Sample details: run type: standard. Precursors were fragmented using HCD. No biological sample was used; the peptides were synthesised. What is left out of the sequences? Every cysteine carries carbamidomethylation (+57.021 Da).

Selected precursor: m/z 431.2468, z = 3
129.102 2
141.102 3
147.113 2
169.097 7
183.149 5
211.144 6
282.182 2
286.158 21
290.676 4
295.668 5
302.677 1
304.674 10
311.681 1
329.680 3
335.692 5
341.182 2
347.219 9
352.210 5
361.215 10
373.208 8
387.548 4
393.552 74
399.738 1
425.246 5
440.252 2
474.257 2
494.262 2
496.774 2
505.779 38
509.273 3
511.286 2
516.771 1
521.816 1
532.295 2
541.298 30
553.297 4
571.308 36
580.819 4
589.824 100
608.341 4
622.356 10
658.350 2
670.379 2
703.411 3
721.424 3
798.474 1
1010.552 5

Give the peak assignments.
147.113 (y1 +K), 373.208 (y3 +PE), 474.257 (y4 +T), 571.308 (y5 +P), 286.158 (y5 2+), 670.379 (y6 +V), 335.692 (y6 2+), 798.474 (y7 +K), 399.738 (y7 2+), 1010.552 (y9 +PD), 505.779 (y9 2+), 541.298 (y10 2+ +A), 589.824 (y11 2+ +P), 393.552 (y11 3+), 211.144 (b2 +IP), 282.182 (b3 +A), 494.262 (b5 +PD), 622.356 (b6 +K), 311.681 (b6 2+), 721.424 (b7 +V), 361.215 (b7 2+), 129.102 (y1-H2O), 553.297 (y5-H2O), 496.774 (y9-H2O 2+), 532.295 (y10-H2O 2+), 580.819 (y11-H2O 2+), 302.677 (b6-H2O 2+), 703.411 (b7-H2O), 352.210 (b7-H2O 2+), 183.149 (a2), 425.246 (precursor-H2O 3+), 141.102 (int(PA-CO)), 169.097 (int(PA)), 341.182 (int(PDK)), 440.252 (int(PDKV)), 509.273 (int(PAPDK)), 608.341 (int(PAPDKV))

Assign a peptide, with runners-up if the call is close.
IPAPDKVPTPEK (secure, 99%)